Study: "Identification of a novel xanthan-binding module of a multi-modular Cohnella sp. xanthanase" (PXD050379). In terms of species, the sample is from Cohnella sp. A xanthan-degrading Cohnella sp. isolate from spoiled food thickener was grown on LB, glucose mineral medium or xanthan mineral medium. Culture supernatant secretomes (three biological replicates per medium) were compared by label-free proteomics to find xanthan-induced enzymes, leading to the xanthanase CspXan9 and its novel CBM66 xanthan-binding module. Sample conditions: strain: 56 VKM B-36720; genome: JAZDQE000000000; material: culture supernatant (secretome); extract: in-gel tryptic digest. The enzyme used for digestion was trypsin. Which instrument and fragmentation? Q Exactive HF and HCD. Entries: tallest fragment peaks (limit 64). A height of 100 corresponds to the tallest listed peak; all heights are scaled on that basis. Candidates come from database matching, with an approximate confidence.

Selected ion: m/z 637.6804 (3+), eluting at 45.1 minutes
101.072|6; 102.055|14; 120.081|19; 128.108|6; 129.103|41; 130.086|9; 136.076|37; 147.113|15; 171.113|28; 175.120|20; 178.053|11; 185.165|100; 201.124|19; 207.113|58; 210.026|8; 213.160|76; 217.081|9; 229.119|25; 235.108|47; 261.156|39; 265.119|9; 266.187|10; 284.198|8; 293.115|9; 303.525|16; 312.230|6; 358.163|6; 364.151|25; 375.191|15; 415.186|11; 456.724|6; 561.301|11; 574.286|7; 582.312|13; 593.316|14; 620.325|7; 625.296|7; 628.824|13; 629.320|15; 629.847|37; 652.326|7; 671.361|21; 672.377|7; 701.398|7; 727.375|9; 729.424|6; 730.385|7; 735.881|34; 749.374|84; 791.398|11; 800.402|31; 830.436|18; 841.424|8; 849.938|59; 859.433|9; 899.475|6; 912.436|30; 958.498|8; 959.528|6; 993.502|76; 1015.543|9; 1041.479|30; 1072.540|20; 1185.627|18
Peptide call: none found
Observed mass: 1910.019 Da